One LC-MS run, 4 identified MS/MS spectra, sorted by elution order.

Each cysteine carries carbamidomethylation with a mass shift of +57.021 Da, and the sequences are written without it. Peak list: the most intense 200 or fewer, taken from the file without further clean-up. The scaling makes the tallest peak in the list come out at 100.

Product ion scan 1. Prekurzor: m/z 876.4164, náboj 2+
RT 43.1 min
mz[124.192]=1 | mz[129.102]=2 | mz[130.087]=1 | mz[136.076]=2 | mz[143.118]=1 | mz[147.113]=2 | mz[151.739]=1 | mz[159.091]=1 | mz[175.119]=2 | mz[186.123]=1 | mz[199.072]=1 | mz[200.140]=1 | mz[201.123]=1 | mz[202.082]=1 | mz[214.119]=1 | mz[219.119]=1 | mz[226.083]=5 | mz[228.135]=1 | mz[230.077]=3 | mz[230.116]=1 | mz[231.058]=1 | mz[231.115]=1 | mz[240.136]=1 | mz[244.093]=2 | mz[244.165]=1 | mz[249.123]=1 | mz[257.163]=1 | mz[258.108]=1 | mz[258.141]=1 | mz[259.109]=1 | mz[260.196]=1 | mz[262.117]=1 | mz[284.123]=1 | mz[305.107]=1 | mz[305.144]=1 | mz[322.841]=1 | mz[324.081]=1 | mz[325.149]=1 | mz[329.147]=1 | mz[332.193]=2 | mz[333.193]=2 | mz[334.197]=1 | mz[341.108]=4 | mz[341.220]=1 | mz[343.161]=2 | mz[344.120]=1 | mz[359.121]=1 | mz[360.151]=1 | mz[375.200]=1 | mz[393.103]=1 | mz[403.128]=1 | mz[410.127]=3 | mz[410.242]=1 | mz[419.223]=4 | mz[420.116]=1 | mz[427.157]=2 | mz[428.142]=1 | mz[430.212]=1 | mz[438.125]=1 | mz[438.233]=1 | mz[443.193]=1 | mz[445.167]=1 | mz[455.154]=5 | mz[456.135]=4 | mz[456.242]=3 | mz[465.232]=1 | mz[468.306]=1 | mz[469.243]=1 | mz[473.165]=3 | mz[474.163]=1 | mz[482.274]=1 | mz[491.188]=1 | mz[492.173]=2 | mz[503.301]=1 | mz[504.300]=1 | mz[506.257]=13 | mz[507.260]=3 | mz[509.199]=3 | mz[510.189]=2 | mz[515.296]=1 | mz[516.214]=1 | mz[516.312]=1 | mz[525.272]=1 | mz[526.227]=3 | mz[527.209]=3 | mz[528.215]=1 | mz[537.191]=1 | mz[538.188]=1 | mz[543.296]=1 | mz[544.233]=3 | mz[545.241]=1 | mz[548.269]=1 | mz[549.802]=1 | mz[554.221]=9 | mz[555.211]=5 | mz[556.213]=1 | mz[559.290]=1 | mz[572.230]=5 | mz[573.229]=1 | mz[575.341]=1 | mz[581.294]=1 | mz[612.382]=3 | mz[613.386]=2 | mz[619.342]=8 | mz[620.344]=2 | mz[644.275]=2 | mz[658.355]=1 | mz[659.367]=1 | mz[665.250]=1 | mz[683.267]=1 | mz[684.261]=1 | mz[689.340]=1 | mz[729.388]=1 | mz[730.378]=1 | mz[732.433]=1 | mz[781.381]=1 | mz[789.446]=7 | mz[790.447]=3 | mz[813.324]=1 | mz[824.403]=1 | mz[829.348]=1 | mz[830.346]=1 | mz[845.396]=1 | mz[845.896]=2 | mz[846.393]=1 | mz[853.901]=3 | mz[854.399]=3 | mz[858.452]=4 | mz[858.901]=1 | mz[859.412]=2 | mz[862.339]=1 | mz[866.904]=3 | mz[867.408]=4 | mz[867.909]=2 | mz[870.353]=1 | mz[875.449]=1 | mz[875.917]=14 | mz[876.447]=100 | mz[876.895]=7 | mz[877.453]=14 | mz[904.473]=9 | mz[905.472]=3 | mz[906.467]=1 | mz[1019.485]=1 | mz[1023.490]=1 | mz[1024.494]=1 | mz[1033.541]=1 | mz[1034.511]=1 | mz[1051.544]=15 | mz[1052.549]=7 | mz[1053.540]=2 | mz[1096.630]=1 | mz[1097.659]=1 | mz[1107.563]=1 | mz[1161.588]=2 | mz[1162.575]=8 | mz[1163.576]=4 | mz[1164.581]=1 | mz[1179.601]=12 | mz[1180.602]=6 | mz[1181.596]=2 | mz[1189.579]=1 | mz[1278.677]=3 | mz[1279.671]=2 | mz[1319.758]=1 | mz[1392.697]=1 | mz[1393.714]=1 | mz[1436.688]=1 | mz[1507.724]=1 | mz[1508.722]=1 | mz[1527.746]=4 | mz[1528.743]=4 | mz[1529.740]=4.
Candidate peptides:
1. ENDNVQFDGIISSGQK as its M+1 isotope [secure]
Explained peaks:
m/z 1051.544: y10
m/z 875.917: precursor++
m/z 506.257: y5
m/z 1179.601: y11
m/z 904.473: y9
m/z 554.221: b5-H2O
m/z 1162.575: y11-NH3
m/z 619.342: y6
m/z 1052.549: y10 isotope
m/z 789.446: y8
m/z 1180.602: y11 isotope
m/z 572.230: b5
m/z 455.154: b4-H2O
m/z 226.083: b2-H2O
m/z 555.211: b5-NH3
m/z 1163.576: y11-NH3 isotope
m/z 867.408: precursor-NH3++
m/z 419.223: y4
m/z 456.135: b4-NH3
m/z 341.108: b3-H2O
m/z 230.077: ND internal
m/z 905.472: y9 isotope
m/z 507.260: y5 isotope
m/z 473.165: b4
m/z 544.233: a5
m/z 1278.677: y12
m/z 790.447: y8 isotope
m/z 866.904: precursor-H2O++
m/z 332.193: y3
m/z 1161.588: y11-H2O
m/z 1181.596: y11 2nd isotope
m/z 244.093: b2
m/z 867.909: precursor-NH3++ isotope
m/z 1279.671: y12 isotope
m/z 129.102: y1-H2O
m/z 620.344: y6 isotope
m/z 147.113: y1
m/z 329.147: DNV internal
m/z 130.087: y1-NH3
m/z 1392.697: y13
m/z 573.229: b5 isotope
m/z 186.123: NV-CO internal
m/z 359.121: b3
m/z 228.135: VQ internal
m/z 906.467: y9 2nd isotope
m/z 683.267: b6-NH3
m/z 732.433: y7
m/z 214.119: NV internal
m/z 581.294: y11-H2O++
m/z 1034.511: y10-NH3
m/z 344.120: NDN internal
m/z 1508.722: y14 isotope
m/z 1164.581: y11-NH3 2nd isotope
m/z 360.151: SSGQ internal
m/z 200.140: VQ-CO internal
m/z 829.348: b7-H2O
m/z 1507.724: y14
m/z 545.241: a5 isotope
m/z 202.082: ND-CO internal
m/z 830.346: b7-H2O isotope
m/z 556.213: b5-NH3 isotope
m/z 1033.541: y10-H2O
m/z 445.167: a4
m/z 201.123: IS internal
m/z 257.163: y2-H2O
m/z 258.141: y2-NH3

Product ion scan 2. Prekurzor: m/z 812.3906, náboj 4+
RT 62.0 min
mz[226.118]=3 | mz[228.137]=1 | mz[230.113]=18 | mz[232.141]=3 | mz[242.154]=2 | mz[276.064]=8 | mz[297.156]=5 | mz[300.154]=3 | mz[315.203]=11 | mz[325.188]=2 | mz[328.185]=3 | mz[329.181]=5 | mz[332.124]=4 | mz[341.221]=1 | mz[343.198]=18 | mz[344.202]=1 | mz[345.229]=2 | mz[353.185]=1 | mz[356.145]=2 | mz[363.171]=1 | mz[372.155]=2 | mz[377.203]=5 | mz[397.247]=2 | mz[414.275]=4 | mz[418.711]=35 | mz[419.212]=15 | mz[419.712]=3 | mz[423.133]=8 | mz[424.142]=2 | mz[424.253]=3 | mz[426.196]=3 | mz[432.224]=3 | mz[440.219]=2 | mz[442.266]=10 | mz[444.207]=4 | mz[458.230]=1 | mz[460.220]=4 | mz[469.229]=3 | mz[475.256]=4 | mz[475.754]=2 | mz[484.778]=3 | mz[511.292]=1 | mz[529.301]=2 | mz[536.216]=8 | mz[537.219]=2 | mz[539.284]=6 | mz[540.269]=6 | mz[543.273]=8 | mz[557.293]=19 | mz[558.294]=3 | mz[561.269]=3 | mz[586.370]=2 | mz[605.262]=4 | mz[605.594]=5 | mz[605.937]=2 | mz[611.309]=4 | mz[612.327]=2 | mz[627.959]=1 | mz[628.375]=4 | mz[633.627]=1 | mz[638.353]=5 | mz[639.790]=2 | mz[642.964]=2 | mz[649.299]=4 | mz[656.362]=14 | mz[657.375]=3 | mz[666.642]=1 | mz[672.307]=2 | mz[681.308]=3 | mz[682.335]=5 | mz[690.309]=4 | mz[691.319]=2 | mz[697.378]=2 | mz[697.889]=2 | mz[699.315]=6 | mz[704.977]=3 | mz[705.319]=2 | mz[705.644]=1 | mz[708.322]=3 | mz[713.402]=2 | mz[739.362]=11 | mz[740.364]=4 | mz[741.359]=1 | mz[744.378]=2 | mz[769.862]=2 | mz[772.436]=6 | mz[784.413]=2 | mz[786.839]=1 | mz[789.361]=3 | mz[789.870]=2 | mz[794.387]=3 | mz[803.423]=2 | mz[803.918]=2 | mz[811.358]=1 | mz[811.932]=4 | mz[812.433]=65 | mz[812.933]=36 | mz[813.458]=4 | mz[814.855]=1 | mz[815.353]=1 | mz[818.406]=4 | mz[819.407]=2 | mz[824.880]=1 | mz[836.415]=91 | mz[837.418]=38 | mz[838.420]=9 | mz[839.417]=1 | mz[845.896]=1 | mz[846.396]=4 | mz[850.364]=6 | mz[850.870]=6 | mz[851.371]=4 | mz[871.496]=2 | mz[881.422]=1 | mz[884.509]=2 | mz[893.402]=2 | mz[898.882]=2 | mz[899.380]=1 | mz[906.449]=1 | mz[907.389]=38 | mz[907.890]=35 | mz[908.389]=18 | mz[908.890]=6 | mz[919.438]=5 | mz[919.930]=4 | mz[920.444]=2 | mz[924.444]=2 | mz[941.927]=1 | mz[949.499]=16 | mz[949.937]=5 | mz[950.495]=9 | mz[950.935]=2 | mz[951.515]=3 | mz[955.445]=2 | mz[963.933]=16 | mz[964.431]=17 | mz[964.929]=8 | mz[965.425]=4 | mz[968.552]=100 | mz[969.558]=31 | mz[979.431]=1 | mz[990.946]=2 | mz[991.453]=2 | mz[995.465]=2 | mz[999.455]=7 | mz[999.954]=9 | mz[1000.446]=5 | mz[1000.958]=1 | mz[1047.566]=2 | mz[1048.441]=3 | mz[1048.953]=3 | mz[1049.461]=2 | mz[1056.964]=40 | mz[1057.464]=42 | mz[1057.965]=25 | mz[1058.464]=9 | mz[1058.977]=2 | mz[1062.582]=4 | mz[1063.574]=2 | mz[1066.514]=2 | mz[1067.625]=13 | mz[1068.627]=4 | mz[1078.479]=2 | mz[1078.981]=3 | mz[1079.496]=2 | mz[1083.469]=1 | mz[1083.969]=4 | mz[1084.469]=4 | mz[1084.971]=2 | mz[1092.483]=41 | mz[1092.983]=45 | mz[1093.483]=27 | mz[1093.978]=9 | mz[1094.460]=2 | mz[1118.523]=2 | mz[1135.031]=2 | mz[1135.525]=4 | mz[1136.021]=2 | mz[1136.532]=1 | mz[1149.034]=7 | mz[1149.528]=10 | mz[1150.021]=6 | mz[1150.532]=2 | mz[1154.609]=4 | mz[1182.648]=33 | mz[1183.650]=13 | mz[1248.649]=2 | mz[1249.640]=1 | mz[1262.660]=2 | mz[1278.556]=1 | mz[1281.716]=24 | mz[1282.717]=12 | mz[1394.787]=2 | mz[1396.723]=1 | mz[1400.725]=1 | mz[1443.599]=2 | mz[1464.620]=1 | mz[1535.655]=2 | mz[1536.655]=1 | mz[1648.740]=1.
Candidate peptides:
1. DCFIIYQGHHGDQGANIADAILPGAAYTEK as its M+1 isotope [secure]
Explained peaks:
m/z 836.415: y8
m/z 1092.983: b20++ isotope
m/z 1057.464: b19++ isotope
m/z 1092.483: b20++
m/z 1056.964: b19++
m/z 837.418: y8 isotope
m/z 907.389: b16++
m/z 418.711: y8++
m/z 907.890: b16++ isotope
m/z 1093.483: b20++ 2nd isotope
m/z 1057.965: b19++ 2nd isotope
m/z 908.389: b16++ 2nd isotope
m/z 964.431: b17++ isotope
m/z 949.499: y9
m/z 963.933: b17++
m/z 419.212: y8++ isotope
m/z 739.362: y7
m/z 1149.528: b21++ isotope
m/z 1093.978: b20++ 3rd isotope
m/z 999.954: b18++ isotope
m/z 1058.464: b19++ 3rd isotope
m/z 950.495: y9 isotope
m/z 838.420: y8 2nd isotope
m/z 964.929: b17++ 2nd isotope
m/z 276.064: b2
m/z 423.133: b3
m/z 536.216: b4
m/z 1149.034: b21++
m/z 999.455: b18++
m/z 850.870: b15++ isotope
m/z 850.364: b15++
m/z 908.890: b16++ 3rd isotope
m/z 1150.021: b21++ 2nd isotope
m/z 540.269: y4
m/z 682.335: y6
m/z 377.203: y3
m/z 297.156: PGAA internal
m/z 605.594: b16+++ isotope
m/z 475.256: y9++
m/z 460.220: PGAAY internal
m/z 818.406: y8-H2O
m/z 1084.469: b20-NH3++ isotope
m/z 605.262: b16+++
m/z 851.371: b15++ 2nd isotope
m/z 740.364: y7 isotope
m/z 649.299: b5
m/z 611.309: y5
m/z 965.425: b17++ 3rd isotope
m/z 1083.969: b20-NH3++
m/z 1062.582: y10
m/z 1048.441: b19-NH3++
m/z 704.977: b19+++
m/z 226.118: PGA internal
m/z 419.712: y8++ 2nd isotope
m/z 561.269: PGAAYT internal
m/z 300.154: IAD internal
m/z 537.219: b4 isotope
m/z 475.754: y9++ isotope
m/z 1248.649: y12
m/z 642.964: b17+++
m/z 898.882: b16-NH3++
m/z 1150.532: b21++ 3rd isotope
m/z 819.407: y8-H2O isotope
m/z 1443.599: b12
m/z 991.453: b18-NH3++ isotope
m/z 1084.971: b20-NH3++ 2nd isotope
m/z 990.946: b18-NH3++
m/z 979.431: b8-H2O
m/z 815.353: b14++ isotope
m/z 814.855: b14++
m/z 1083.469: b20-H2O++
m/z 666.642: b18+++
m/z 839.417: y8 3rd isotope
m/z 899.380: b16-NH3++ isotope

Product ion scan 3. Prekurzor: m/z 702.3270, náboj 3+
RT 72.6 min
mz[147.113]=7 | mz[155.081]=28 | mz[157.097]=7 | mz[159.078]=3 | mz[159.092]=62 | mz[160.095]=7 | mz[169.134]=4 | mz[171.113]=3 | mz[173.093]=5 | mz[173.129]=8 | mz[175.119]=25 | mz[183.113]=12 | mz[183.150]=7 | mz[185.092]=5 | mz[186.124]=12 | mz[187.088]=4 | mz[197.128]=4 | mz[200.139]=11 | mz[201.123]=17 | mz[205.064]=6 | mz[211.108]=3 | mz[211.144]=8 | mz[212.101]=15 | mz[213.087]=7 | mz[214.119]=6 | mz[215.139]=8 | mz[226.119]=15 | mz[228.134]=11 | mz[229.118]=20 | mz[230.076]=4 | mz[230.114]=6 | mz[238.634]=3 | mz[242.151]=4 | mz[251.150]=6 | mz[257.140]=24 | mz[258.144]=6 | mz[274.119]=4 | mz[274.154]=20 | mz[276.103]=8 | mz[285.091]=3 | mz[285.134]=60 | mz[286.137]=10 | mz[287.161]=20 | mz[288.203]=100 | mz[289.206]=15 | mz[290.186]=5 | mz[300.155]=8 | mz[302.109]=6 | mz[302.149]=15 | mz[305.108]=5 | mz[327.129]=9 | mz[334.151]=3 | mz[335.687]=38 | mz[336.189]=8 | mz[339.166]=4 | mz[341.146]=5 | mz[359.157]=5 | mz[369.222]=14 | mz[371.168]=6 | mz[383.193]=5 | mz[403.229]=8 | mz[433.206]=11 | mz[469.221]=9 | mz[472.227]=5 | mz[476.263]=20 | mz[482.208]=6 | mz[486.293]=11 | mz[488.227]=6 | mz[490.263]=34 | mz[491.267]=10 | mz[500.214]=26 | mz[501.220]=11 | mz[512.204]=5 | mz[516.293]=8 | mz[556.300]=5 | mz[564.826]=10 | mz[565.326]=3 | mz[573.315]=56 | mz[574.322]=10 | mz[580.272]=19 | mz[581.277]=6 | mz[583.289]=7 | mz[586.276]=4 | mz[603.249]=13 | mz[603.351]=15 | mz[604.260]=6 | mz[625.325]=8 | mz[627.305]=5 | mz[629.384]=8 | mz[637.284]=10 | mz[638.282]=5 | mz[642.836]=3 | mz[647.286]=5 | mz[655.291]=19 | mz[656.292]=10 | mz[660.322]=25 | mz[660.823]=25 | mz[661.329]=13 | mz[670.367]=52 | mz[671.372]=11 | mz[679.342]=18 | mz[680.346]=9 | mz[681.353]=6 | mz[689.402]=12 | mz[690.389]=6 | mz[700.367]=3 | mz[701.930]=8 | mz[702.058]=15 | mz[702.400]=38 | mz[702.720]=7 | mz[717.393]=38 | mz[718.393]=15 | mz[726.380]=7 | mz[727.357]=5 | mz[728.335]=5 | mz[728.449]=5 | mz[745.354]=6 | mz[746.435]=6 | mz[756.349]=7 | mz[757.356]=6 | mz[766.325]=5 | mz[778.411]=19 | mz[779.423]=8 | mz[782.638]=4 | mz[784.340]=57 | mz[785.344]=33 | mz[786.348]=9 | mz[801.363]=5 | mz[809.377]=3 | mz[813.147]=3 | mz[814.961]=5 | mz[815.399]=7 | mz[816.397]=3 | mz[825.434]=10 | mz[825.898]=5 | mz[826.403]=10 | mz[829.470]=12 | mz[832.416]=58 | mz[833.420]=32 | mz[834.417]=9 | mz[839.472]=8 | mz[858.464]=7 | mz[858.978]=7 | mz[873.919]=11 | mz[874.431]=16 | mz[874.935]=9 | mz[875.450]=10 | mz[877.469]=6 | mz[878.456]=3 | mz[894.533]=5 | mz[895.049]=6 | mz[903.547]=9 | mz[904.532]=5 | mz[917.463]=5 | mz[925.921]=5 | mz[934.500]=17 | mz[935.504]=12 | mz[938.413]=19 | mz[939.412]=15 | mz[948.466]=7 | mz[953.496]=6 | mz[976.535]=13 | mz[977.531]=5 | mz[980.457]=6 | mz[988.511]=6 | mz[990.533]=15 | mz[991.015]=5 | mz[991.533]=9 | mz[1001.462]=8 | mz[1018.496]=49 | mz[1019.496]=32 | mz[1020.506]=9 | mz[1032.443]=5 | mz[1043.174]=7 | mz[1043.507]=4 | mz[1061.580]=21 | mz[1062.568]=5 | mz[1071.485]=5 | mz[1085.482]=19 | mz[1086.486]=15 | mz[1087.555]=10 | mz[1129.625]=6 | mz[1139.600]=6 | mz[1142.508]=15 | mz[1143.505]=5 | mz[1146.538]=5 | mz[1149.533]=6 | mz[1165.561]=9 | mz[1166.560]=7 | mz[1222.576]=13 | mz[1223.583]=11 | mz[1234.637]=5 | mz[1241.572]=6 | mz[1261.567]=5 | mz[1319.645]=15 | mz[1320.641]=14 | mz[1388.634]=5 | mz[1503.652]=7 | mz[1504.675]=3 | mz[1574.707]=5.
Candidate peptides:
1. HFPSWEPGFWDNLSDIR as its M+2 isotope [probable]
Explained peaks:
m/z 288.203: y2
m/z 159.092: imm W
m/z 285.134: b2
m/z 832.416: y7
m/z 784.340: b6
m/z 1018.496: y8
m/z 717.393: y6
m/z 490.263: y4
m/z 785.344: b6 isotope
m/z 833.420: y7 isotope
m/z 1019.496: y8 isotope
m/z 155.081: PG internal
m/z 500.214: PSWE internal
m/z 660.823: y11++ isotope
m/z 175.119: y1
m/z 660.322: y11++
m/z 257.140: a2
m/z 229.118: DI internal
m/z 938.413: b8
m/z 655.291: b5
m/z 1085.482: b9
m/z 201.123: LS internal
m/z 718.393: y6 isotope
m/z 939.412: b8 isotope
m/z 1086.486: b9 isotope
m/z 302.149: PGF internal
m/z 603.351: y5
m/z 289.206: y2 isotope
m/z 1319.645: y11
m/z 1320.641: y11 isotope
m/z 661.329: y11++ 2nd isotope
m/z 1222.576: y10
m/z 183.113: LS-H2O internal
m/z 200.139: NL-CO internal
m/z 228.134: NL internal
m/z 1223.583: y10 isotope
m/z 501.220: PSWE internal isotope
m/z 656.292: b5 isotope
m/z 637.284: b5-H2O
m/z 286.137: b2 isotope
m/z 491.267: y4 isotope
m/z 786.348: b6 2nd isotope
m/z 469.221: b4
m/z 1165.561: y9
m/z 834.417: y7 2nd isotope
m/z 1020.506: y8 2nd isotope
m/z 1001.462: y8-NH3
m/z 173.129: LS-CO internal
m/z 403.229: y3
m/z 583.289: y9++
m/z 815.399: y7-NH3
m/z 756.349: a6
m/z 157.097: PS-CO internal
m/z 160.095: imm W isotope
m/z 1166.560: y9 isotope
m/z 258.144: a2 isotope
m/z 488.227: PGFW internal
m/z 757.356: a6 isotope
m/z 638.282: b5-H2O isotope
m/z 185.092: PS internal
m/z 627.305: a5
m/z 766.325: b6-H2O
m/z 274.119: SW internal
m/z 230.076: DN internal
m/z 700.367: y6-NH3
m/z 809.377: y13-NH3++
m/z 816.397: y7-NH3 isotope

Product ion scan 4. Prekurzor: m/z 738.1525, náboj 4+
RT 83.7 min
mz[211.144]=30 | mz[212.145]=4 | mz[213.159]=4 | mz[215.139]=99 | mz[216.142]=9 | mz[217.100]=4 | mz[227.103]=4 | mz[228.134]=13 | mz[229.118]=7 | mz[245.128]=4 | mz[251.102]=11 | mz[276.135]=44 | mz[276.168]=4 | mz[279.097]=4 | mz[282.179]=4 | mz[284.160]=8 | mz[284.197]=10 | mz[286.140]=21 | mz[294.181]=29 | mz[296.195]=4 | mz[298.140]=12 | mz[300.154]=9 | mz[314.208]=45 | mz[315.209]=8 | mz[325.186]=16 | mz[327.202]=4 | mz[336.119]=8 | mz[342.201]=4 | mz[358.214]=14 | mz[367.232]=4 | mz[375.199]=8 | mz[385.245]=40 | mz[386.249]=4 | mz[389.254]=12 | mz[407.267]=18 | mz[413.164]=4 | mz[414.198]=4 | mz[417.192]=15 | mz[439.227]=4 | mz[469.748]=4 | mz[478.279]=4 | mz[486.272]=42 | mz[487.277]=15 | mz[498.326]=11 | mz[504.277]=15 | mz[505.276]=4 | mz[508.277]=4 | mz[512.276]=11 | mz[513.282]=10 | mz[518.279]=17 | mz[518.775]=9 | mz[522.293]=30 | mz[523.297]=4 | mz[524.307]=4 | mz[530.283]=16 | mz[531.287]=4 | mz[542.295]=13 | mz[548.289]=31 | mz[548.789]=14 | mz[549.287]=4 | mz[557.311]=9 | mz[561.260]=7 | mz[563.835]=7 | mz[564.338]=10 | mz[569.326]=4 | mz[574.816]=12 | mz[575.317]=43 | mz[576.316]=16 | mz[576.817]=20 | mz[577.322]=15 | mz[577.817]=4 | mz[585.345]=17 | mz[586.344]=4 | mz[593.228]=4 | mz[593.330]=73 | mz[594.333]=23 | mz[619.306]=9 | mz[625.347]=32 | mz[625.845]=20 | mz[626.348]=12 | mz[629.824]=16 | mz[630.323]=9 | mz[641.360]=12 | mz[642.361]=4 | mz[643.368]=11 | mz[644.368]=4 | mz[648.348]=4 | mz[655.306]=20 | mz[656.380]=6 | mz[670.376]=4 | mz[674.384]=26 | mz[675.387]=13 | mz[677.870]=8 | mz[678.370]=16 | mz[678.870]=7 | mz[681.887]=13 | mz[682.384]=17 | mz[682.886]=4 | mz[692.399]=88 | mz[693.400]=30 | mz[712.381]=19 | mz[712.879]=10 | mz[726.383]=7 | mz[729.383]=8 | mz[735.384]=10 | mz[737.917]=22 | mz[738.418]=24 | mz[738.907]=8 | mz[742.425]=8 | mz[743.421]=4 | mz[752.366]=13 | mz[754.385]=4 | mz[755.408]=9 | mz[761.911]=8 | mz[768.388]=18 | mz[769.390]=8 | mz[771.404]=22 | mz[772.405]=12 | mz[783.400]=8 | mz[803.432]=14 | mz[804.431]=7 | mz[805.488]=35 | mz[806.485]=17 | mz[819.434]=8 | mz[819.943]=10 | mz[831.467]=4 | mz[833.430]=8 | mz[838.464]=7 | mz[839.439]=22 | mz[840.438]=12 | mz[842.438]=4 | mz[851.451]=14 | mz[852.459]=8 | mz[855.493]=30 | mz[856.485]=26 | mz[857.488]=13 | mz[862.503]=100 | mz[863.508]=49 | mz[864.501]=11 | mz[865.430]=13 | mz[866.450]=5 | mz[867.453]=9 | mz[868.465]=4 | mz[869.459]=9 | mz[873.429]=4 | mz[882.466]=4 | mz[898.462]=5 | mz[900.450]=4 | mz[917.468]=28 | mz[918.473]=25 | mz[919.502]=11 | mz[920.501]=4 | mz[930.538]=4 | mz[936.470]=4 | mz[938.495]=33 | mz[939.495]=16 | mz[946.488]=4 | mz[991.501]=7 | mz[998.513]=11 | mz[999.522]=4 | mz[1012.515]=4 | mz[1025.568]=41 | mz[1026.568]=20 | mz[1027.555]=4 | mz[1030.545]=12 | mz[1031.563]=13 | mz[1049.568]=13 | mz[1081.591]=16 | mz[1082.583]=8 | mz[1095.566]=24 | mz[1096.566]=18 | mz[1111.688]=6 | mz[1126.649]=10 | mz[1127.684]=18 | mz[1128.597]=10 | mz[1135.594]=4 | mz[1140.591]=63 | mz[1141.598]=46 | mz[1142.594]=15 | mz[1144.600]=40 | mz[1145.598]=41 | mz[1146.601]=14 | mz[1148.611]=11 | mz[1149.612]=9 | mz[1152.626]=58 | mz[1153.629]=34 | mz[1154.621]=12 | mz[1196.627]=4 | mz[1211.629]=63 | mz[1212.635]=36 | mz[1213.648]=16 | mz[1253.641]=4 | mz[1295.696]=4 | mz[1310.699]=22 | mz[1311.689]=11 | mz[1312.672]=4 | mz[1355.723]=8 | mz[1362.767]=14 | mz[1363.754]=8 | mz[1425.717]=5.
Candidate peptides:
1. TIVAINKDPEAPIFQVADYGLVADLFK as its M+2 isotope [secure]
Explained peaks:
m/z 862.503: y8
m/z 215.139: b2
m/z 692.399: y6
m/z 593.330: y5
m/z 1211.629: y11
m/z 1140.591: y10
m/z 1152.626: b11
m/z 863.508: y8 isotope
m/z 1141.598: y10 isotope
m/z 314.208: b3
m/z 276.135: FQ internal
m/z 575.317: y5-H2O
m/z 486.272: PIFQ internal
m/z 1025.568: y9
m/z 385.245: b4
m/z 1212.635: y11 isotope
m/z 805.488: y7
m/z 1153.629: b11 isotope
m/z 625.347: b12++
m/z 211.144: PI internal
m/z 522.293: y4
m/z 693.400: y6 isotope
m/z 855.493: b8
m/z 294.181: y2
m/z 674.384: y6-H2O
m/z 1095.566: y20-H2O++
m/z 594.333: y5 isotope
m/z 1310.699: y12
m/z 286.140: VAD internal
m/z 625.845: b12++ isotope
m/z 576.817: b11++
m/z 1026.568: y9 isotope
m/z 407.267: y3
m/z 806.485: y7 isotope
m/z 682.384: b13++ isotope
m/z 1213.648: y11 2nd isotope
m/z 576.316: y5-H2O isotope
m/z 1081.591: b10
m/z 504.277: y4-H2O
m/z 1142.594: y10 2nd isotope
m/z 577.322: b11++ isotope
m/z 487.277: PIFQ internal isotope
m/z 358.214: PIF internal
m/z 1362.767: b13
m/z 675.387: y6-H2O isotope
m/z 681.887: b13++
m/z 228.134: IN internal
m/z 389.254: y3-H2O
m/z 298.140: PEA internal
m/z 626.348: b12++ 2nd isotope
m/z 498.326: b5
m/z 251.102: DY-CO internal
m/z 284.197: IVA internal
m/z 1128.597: b21++
m/z 216.142: b2 isotope
m/z 300.154: ADL internal
m/z 315.209: b3 isotope
m/z 336.119: DYG internal
m/z 229.118: DL internal
m/z 838.464: b8-NH3
m/z 656.380: PIFQVA internal
m/z 227.103: PE internal
m/z 414.198: QVAD internal
m/z 367.232: b4-H2O
m/z 213.159: IV internal
m/z 282.179: API internal
m/z 296.195: b3-H2O
m/z 1135.594: b11-NH3
m/z 386.249: b4 isotope
m/z 523.297: y4 isotope
m/z 508.277: PEAPI internal
m/z 279.097: DY internal
m/z 413.164: DPEA internal
m/z 505.276: y4-H2O isotope
m/z 682.886: b13++ 2nd isotope
m/z 212.145: PI internal isotope

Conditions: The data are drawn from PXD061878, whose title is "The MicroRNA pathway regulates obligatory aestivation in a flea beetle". The sample was taken from Psylliodes chrysocephalus. Experimental condition: material: whole body, adult females (pool of 4). Proteins were subjected to digestion with trypsin. Fragmentation: HCD; instrument: Q Exactive.